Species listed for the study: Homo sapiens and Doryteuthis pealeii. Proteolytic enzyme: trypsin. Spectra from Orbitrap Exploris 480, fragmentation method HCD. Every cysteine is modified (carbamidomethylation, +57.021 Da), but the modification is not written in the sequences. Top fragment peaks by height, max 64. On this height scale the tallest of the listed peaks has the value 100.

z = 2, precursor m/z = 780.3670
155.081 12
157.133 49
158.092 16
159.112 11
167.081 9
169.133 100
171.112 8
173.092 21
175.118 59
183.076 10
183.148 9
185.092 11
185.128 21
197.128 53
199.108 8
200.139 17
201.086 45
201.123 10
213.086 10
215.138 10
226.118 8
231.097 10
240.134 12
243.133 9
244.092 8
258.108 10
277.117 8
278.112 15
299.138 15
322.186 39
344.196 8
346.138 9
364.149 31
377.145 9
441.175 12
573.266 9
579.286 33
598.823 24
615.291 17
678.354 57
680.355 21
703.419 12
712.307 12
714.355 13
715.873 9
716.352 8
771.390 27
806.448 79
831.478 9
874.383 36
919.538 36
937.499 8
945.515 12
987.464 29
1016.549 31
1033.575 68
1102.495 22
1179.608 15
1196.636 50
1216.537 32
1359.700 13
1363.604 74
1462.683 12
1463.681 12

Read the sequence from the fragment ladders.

The precursor ion (m/z 780.3670, charge 2+) has a neutral mass of 1558.719 Da.

y series, read from the C-terminus, starting from water plus a proton (19.018):
y1 175.118: +156.100 = R
y? 615.291: +440.173 = residues left unassigned
y? 714.355: +99.064 = V
y? 874.383: +160.028 = C(+57.02)
y? 987.464: +113.081 = L/I
y? 1102.495: +115.031 = D
y? 1216.537: +114.042 = N
y? 1363.604: +147.067 = F
y? 1462.683: +99.079 = V
The gap from the last y ion to the whole peptide (MH+) is 97.04, which corresponds to P

b ions in order from the N-terminus, measured from a proton (1.007):
b2 197.128: +196.121 = a mass that would fit P + V
b3 344.196: +147.068 = F
b5 573.266: +229.070 = a mass that would fit D + N

Putting the steps together: PVFNDLCV<440.173>R. This is not a full sequence. Any L could be I.

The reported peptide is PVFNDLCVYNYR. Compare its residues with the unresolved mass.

YNY weighs 440.170, for the gap of 440.173.
Calculated mass 1558.724 Da; observed 1558.719 Da.

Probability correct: 0.99
Fragment ions:
- 175.12: y1 +R
- 615.29: y4 +YNY
- 714.36: y5 +V
- 874.38: y6 +C
- 987.46: y7 +L
- 1102.50: y8 +D
- 1216.54: y9 +N
- 1363.60: y10 +F
- 1462.68: y11 +V
- 197.13: b2 +PV
- 344.20: b3 +F
- 573.27: b5 +ND
- 158.09: y1-17
- 169.13: a2
- 377.15: int FND
- 441.18: int YNY
- 1463.68: y11+i